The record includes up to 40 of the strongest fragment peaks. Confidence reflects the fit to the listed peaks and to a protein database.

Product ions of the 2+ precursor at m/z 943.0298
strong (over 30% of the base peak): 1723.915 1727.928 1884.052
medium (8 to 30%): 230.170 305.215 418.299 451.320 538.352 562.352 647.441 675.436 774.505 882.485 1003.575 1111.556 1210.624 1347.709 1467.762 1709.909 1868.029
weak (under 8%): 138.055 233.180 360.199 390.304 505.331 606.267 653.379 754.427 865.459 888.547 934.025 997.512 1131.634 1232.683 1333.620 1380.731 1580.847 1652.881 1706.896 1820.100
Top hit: (+304.21)-LSGIVNDQTN(+0.98)SK(+304.21) - firm
Modifications: a TMTpro tag on the N-terminus, deamidation on N10 and a TMTpro tag on K12
Formula: C68[13C]14H139N17[15N]4O28
Theoretical neutral mass: 1884.0450 Da
Cleavages seen: 11 of 11
Taxon: Rattus norvegicus
Precursor neutral mass: 1884.045 Da
Order not shown by the fragments: none
Fragment ions: [(451.32, "y1"), (538.35, "y2"), (653.38, "y3"), (754.43, "y4"), (882.49, "y5"), (997.51, "y6"), (1111.56, "y7"), (1210.62, "y8"), (1380.73, "y10"), (1467.76, "y11"), (418.30, "b1"), (505.33, "b2"), (562.35, "b3"), (675.44, "b4"), (774.51, "b5"), (888.55, "b6"), (1003.58, "b7"), (1131.63, "b8"), (1232.68, "b9"), (1347.71, "b10"), (865.46, "y5-NH3"), (390.30, "a1"), (647.44, "a4"), (934.03, "parent-H2O(2+)"), (305.22, "cleaved tag")]

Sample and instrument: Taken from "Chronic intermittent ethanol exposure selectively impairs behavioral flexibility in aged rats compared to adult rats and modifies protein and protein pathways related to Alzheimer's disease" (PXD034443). Sampled organism(s): Rattus norvegicus. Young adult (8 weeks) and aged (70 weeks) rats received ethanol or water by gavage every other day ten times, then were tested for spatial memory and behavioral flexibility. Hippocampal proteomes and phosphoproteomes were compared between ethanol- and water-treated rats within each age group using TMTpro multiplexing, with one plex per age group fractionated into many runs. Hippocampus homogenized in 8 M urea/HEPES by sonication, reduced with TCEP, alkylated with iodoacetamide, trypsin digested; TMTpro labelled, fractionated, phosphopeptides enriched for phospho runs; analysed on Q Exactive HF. Conditions of this sample: material: hippocampus; time: aged (70 weeks old at start); tmt mix: ethanol gavage and water gavage rats; fraction: 4. Protease for the digest: trypsin. The mass spectrometer was Q Exactive HF.